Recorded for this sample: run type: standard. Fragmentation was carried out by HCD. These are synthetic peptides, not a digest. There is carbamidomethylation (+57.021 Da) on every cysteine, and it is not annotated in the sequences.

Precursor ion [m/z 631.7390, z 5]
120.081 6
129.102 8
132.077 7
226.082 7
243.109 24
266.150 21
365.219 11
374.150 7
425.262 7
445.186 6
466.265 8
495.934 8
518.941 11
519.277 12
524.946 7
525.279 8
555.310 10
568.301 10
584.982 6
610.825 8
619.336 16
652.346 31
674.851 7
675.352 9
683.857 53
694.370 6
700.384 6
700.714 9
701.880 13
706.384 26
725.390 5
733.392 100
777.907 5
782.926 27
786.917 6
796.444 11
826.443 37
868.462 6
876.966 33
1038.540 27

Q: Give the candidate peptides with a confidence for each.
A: {"NQMAKPPSLAPPAVTSVVEQLQDEAKHLR": 0.99}

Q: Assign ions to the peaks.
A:
| m/z | ion |
|---|---|
| 425.262 | y3 |
| 868.462 | y7 |
| 555.310 | y9^2+ |
| 619.336 | y10^2+ |
| 683.857 | y11^2+ |
| 733.392 | y12^2+ |
| 782.926 | y13^2+ |
| 826.443 | y14^2+ |
| 876.966 | y15^2+ |
| 584.982 | y15^3+ |
| 706.384 | y19^3+ |
| 243.109 | b2 |
| 374.150 | b3 |
| 445.186 | b4 |
| 1038.540 | b10 |
| 568.301 | b11^2+ |
| 652.346 | b13^2+ |
| 701.880 | b14^2+ |
| 610.825 | y10-NH3^2+ |
| 674.851 | y11-H2O^2+ |
| 226.082 | b2-NH3 |
| 786.917 | b16-H2O^2+ |
| 266.150 | internal-APP |
| 365.219 | internal-PPAV |
| 466.265 | internal-PPSLA |
| 675.352 | y11-H2O^2+ iso1 |

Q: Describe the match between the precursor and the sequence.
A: Computed m/z 631.7394, giving -0.6 ppm error.

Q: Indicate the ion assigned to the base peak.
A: At m/z 733.392: y12^2+, corresponding to the last 12 residues (VEQLQDEAKHLR), charge 2+.

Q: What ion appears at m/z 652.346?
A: The peak at m/z 652.346 is the ion b13^2+, which here means the first 13 residues (NQMAKPPSLAPPA), charge 2+.